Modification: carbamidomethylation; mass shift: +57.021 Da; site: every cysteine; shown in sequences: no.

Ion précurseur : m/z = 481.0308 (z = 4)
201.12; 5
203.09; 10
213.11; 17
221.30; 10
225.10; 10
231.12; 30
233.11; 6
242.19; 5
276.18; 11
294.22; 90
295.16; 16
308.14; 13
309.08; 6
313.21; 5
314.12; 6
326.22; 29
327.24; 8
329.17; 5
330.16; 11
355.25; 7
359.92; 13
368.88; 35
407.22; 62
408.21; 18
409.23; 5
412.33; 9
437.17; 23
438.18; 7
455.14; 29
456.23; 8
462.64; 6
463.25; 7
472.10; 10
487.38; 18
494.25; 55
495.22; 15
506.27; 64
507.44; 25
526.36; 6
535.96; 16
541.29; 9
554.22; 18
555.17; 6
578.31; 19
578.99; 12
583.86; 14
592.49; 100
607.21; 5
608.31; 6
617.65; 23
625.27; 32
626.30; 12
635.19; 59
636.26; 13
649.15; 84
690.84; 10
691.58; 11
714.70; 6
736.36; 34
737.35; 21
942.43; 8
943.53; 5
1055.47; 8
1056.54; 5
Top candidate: KLLGEFERPLLMSIFK
Probability correct: 99%
Calculated mass: 1920.0907 Da
Precursor mass error: +1.8 ppm
Share of listed intensity explained: 51%
Backbone bonds with an ion: 12 of 15
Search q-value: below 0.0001
From protein: 2,3-diketo-5-methylthiopentyl-1-phosphate enolase (mtnW, O31666)
Location: 126-141
Species: Bacillus subtilis
Stretches of unproven order: K1-L2, F15-K16
Fragment annotation:
294.22  y2+
407.22  y3+
494.25  y4+
625.27  y5+
313.21  y5++
368.88  y9+++
617.65  y10++
690.84  y11++
242.19  b2+
355.25  b3+
412.33  b4+
541.29  b5+
487.38  b8++
535.96  b9++
649.15  b11++
714.70  b12++
276.18  y2-H2O+
607.21  y5-H2O+
225.10  b2-NH3+
592.49  b10++ or b15+++
408.21  y3+ M+1
495.22  y4+ M+1
626.30  y5+ M+1

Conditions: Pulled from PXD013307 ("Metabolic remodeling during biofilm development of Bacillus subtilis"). Taxonomy: Bacillus subtilis subsp. subtilis NCIB 3610 = ATCC 6051 = DSM 10. Conditions of this sample: strain: NCIB 3610; material: pellicle biofilm cells; time: 32 h. Proteolysis was carried out with trypsin. The spectra were recorded with HCD fragmentation. Fragment masses are of low resolution, good to about 0.5 m/z.